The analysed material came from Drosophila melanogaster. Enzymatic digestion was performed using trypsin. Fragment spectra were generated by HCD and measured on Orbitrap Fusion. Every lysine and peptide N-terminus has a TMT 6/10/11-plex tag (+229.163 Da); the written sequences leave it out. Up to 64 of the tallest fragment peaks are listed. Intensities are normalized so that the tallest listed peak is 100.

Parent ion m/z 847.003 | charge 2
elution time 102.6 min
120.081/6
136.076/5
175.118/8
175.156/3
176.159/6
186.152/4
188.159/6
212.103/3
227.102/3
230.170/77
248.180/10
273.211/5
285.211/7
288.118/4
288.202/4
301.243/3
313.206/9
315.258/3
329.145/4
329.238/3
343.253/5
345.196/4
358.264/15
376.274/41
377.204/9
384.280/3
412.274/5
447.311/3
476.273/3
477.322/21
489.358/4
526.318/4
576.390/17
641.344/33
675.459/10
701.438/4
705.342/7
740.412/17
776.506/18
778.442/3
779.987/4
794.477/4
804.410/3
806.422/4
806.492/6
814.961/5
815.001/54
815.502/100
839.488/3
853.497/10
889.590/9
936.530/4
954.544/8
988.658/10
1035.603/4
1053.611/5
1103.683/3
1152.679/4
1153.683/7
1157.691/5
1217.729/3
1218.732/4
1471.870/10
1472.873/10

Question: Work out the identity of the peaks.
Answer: 376.274 [y1 +K], 477.322 [y2 +T], 576.390 [y3 +V], 675.459 [y4 +V], 776.506 [y5 +T], 889.590 [y6 +I], 988.658 [y7 +V], 1103.683 [y8 +D], 1217.729 [y9 +N], 377.204 [b1 +M[Oxidation]], 476.273 [b2 +V], 705.342 [b4 +ND], 804.410 [b5 +V], 358.264 [y1-H2O], 412.274 [b2-CH4SO], 526.318 [b3-CH4SO], 641.344 [b4-CH4SO], 740.412 [b5-CH4SO], 853.497 [b6-CH4SO], 954.544 [b7-CH4SO], 1053.611 [b8-CH4SO], 1152.679 [b9-CH4SO], 815.001 [parent-CH4SO^2], 329.145 [VND internal], 230.170 [cleaved tag], 815.502 [parent-CH4SO^2 isotope]

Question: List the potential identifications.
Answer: M[Oxidation]VNDVITVVTK
Chance of being right: 99%

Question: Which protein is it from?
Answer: DNA damage-binding protein 1 (pic, Q9XYZ5), residues 93 to 103.

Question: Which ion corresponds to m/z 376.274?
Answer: For m/z 376.274, the assignment is y1: the last residue (K), charge 1+.

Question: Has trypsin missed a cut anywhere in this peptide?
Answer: None were missed.